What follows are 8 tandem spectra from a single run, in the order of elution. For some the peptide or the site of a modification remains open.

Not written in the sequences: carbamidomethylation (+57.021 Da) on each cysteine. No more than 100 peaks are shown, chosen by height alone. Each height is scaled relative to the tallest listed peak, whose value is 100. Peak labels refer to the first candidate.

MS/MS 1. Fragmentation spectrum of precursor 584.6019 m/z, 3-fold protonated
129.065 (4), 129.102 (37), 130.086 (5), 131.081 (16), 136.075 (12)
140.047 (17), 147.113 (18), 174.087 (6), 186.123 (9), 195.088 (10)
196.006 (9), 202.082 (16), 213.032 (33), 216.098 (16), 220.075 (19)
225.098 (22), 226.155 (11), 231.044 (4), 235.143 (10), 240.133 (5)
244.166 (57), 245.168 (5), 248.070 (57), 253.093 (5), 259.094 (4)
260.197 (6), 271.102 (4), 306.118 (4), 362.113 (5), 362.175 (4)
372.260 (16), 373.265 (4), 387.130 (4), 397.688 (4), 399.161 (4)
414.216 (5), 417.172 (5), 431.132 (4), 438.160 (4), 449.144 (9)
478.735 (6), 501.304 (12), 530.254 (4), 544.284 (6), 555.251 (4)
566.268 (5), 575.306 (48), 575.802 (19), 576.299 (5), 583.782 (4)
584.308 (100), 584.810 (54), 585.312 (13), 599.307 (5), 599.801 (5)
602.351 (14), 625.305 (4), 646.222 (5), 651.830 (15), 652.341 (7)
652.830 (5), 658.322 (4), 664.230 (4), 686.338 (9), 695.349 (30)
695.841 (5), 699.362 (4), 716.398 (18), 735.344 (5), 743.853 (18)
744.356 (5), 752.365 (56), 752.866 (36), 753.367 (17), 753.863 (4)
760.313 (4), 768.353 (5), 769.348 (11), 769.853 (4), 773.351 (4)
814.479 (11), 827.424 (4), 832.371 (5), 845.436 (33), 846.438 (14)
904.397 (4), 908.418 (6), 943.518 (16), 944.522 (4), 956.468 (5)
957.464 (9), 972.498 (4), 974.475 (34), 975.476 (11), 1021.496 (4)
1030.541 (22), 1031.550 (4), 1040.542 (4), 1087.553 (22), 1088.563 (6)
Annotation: -
Peptide: none found

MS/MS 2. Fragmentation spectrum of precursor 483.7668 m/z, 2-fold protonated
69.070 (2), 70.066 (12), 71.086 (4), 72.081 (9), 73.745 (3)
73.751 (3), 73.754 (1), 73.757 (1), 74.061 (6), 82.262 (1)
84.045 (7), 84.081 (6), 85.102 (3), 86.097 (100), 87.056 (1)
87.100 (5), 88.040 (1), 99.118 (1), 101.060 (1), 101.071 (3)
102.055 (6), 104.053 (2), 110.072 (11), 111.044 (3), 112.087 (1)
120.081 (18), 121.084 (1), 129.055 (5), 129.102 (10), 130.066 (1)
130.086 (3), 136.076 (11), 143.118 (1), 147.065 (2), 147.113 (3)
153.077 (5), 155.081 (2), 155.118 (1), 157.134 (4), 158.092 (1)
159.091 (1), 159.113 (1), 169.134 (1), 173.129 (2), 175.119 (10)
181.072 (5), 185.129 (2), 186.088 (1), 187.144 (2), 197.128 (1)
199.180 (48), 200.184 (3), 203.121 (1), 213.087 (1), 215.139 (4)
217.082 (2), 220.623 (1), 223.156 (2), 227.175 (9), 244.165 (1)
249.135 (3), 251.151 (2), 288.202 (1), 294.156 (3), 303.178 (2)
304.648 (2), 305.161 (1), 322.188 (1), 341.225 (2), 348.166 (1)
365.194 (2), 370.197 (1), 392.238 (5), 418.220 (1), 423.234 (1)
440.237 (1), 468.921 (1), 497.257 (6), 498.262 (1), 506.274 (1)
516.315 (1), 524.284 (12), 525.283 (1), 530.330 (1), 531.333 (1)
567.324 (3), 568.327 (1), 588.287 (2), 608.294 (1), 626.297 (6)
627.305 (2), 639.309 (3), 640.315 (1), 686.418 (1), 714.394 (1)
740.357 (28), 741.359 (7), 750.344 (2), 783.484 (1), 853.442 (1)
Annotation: -
Peptide: no peptide assigned

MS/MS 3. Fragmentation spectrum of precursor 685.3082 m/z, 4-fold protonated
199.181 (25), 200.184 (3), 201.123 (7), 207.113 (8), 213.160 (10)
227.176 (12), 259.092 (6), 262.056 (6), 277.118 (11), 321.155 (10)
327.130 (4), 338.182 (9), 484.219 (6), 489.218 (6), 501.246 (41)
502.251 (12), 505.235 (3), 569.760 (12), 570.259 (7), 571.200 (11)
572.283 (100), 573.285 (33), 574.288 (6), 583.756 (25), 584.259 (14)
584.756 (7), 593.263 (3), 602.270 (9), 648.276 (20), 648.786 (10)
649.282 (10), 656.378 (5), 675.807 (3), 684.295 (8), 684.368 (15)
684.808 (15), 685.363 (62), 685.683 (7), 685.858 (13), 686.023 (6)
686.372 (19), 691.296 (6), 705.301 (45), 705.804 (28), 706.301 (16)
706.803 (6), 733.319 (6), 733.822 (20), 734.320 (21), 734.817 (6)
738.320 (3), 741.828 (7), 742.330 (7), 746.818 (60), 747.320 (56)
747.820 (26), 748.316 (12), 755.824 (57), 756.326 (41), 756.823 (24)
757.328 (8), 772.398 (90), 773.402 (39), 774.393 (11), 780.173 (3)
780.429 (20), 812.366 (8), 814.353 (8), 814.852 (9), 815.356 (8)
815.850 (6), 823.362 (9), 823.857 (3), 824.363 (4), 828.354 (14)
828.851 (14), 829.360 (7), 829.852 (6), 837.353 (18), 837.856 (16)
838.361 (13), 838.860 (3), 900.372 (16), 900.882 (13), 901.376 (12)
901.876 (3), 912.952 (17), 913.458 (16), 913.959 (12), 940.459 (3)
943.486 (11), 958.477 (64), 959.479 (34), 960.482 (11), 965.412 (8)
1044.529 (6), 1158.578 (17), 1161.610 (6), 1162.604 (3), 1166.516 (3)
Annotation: -
Peptide: no peptide assigned

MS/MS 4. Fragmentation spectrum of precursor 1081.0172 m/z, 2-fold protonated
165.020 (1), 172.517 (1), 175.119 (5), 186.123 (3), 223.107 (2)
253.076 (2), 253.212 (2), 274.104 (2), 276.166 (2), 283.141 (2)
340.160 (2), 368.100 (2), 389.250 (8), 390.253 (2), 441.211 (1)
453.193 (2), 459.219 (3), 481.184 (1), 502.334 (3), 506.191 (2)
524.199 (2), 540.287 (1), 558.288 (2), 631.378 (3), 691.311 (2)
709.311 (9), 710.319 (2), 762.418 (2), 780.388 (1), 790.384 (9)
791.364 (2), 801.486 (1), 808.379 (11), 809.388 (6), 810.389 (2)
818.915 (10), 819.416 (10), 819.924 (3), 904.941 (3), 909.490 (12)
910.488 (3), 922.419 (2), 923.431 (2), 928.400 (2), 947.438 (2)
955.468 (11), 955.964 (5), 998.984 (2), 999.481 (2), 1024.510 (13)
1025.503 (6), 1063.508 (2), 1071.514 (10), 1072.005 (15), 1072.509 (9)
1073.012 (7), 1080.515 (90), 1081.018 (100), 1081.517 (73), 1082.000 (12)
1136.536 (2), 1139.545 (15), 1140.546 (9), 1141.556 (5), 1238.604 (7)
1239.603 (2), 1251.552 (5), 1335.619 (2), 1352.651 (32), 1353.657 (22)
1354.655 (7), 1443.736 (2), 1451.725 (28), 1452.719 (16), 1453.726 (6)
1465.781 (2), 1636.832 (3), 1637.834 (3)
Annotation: -
Peptide: no peptide assigned

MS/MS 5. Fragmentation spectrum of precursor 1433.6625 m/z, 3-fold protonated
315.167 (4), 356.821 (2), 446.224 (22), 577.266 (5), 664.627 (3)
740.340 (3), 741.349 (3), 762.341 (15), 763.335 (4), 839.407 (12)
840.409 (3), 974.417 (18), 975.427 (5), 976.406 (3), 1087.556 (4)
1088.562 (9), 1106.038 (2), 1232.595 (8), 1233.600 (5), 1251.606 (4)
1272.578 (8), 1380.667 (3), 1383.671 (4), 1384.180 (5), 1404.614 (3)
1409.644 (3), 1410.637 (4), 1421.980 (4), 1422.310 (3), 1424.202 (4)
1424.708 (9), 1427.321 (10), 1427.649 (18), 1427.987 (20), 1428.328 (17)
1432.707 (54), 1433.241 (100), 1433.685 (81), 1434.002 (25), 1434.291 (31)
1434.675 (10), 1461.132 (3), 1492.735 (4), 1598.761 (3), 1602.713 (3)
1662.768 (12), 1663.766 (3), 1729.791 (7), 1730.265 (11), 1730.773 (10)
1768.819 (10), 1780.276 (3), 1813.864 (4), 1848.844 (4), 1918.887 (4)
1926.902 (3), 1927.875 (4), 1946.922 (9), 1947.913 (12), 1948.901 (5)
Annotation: -
Peptide: not identified

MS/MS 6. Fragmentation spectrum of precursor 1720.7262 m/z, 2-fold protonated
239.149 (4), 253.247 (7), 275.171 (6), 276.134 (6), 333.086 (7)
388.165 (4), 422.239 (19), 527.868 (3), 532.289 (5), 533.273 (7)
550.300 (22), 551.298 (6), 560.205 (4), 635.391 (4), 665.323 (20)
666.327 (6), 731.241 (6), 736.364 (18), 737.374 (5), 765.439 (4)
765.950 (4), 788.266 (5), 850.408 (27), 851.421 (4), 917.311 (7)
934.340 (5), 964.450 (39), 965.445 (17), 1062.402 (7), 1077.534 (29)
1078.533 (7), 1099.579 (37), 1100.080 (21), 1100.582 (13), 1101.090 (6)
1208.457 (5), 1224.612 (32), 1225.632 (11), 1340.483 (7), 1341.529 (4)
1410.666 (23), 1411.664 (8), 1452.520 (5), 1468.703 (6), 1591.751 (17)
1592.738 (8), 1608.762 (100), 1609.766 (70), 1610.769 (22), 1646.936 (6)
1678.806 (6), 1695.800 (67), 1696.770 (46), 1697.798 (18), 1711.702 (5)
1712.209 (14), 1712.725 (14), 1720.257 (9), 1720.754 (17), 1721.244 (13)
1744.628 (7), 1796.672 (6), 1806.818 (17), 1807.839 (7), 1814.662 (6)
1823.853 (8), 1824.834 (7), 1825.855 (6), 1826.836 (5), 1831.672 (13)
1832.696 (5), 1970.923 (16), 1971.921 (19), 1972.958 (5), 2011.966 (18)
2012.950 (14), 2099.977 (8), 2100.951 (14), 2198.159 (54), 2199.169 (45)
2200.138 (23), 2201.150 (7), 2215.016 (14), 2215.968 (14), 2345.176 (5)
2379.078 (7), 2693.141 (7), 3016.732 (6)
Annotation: -
Peptide: not identified
Seems to contain ions of: GLCGDMNGEQYDEFQSPTGEFLNNADQFQK [z=2] - 275.17 is y_2; 388.17 is b_4; 422.24 is y_3; 550.30 is y_4; 665.32 is y_5; 736.36 is y_6; 850.41 is y_7; 934.34 is b_9; 964.45 is y_8; 1062.40 is b_10; 1077.53 is y_9; 1340.48 is b_12; 1410.67 is y_12; 1608.76 is y_14; 1695.80 is y_15; 1823.85 is y_16; 1970.92 is y_17; 2099.98 is y_18

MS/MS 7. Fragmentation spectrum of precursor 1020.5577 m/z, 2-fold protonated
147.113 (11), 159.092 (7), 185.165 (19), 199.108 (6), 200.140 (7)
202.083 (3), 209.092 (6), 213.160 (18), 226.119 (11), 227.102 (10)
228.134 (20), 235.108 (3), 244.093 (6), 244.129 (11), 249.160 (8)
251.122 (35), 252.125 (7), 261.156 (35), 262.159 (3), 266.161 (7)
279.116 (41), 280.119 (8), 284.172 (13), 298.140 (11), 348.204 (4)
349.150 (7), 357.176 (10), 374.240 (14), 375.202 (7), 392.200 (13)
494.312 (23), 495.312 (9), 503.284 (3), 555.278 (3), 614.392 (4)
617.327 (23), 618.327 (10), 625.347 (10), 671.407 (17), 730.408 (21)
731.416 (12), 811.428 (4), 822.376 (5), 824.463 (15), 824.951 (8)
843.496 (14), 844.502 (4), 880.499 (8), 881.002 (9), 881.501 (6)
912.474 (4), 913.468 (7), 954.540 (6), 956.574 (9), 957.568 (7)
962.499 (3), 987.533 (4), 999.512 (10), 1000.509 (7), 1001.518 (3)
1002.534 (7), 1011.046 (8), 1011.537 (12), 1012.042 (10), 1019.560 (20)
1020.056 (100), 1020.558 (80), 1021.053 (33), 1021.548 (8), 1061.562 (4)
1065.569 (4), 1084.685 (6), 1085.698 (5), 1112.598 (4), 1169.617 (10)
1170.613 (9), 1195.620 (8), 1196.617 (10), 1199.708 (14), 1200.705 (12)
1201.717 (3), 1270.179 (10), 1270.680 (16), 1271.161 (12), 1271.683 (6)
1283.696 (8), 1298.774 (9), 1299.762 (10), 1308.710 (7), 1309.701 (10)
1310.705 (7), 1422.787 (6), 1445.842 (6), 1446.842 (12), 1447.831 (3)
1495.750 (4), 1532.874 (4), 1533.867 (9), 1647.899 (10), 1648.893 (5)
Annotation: -
Peptide: unassigned

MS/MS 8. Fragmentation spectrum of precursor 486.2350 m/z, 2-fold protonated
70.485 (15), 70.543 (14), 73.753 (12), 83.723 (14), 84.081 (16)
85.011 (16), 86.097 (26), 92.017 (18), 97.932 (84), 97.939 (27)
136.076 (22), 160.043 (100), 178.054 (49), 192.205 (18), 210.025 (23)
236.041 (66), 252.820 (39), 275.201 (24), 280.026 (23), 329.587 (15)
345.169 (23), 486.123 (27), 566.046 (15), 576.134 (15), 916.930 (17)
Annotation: -
Peptide: no reliable match

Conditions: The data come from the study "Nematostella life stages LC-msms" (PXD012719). The sample analysed here came from Nematostella vectensis. Proteolysis: trypsin. For these measurements the instrument was Q Exactive and fragmentation was done by HCD.